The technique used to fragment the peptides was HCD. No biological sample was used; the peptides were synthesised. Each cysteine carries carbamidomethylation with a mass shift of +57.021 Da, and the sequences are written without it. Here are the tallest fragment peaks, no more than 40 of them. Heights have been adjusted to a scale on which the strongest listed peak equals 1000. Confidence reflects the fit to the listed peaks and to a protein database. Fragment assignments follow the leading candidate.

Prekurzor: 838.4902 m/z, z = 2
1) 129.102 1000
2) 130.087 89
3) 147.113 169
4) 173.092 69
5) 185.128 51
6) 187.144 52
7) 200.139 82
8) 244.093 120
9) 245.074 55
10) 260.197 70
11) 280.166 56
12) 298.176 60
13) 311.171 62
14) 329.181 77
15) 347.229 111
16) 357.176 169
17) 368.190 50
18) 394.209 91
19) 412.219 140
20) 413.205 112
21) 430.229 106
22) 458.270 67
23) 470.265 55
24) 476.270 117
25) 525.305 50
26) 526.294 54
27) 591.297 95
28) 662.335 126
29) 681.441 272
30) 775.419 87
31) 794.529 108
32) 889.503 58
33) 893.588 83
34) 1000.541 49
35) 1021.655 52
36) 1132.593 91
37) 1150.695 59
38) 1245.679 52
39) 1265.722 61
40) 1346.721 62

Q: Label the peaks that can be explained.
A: y1 (147.11); y6 (681.44); y7 (794.53); y8 (893.59); y9 (1021.66); y10 (1150.70); y11 (1265.72); b3 (298.18); y1-H2O (129.10); y1-NH3 (130.09); b3-H2O (280.17); internal-EQV (357.18); internal-PSLD (413.21); internal-EQVI (470.27)

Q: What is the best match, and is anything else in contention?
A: LPSLDEQVIPARLPK
Conf.: firm
Likely also present: EAKTIDQLLADESLK, 2+, precursor 837.45. Ions: y2 (260.20); b3 (329.18); y3 (347.23); b4 (430.23); y4 (476.27); y5 (591.30); y6 (662.34); y7 (775.42)